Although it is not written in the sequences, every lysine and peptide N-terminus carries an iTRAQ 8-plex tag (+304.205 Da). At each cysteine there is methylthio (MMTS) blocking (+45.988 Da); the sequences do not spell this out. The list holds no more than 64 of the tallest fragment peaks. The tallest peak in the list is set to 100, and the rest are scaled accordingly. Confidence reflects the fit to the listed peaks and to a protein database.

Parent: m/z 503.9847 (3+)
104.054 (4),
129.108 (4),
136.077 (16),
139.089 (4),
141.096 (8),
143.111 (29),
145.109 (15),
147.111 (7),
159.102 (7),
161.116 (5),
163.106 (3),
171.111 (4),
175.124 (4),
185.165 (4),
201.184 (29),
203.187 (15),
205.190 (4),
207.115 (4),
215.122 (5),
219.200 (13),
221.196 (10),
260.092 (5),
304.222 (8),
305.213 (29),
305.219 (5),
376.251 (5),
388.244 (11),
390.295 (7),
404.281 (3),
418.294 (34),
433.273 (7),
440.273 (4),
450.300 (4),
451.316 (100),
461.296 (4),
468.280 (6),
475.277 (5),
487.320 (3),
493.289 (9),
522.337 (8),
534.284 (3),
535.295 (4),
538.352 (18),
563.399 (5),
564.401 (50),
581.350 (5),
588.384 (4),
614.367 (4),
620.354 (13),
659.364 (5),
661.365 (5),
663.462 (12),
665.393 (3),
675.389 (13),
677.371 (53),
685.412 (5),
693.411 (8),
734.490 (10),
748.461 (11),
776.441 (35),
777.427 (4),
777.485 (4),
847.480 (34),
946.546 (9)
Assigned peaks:
- internal VA, 171.11
- tag ion, 305.21
- a1, 390.30
- b1, 418.29
- y1, 451.32
- b2-H2O, 487.32
- y2, 564.40
- b3, 620.35
- b4-H2O, 659.36
- y3, 663.46
- b4, 677.37
- b5, 776.44
- b6, 847.48
- b7, 946.55
Potential peptides:
1. LSDGVAVLK (very high, 99%)
PTMs: only the fixed ones; Calculated mass: 1508.9388 Da; Explained intensity: 50%; Bonds covered: 7 of 8; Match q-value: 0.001; Protein match: 60 kDa heat shock protein, mitochondrial (HSPD1, P10809); Protein's organism: Homo sapiens; Precursor neutral mass: 1508.932 Da; Order not fixed by the main ion series: S2-D3

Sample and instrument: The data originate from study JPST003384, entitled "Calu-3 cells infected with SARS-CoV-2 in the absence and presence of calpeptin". Derived from Homo sapiens. The sample: strain: Calu-3; material: cells. Proteolytic enzyme: trypsin. Run on TripleTOF 5600.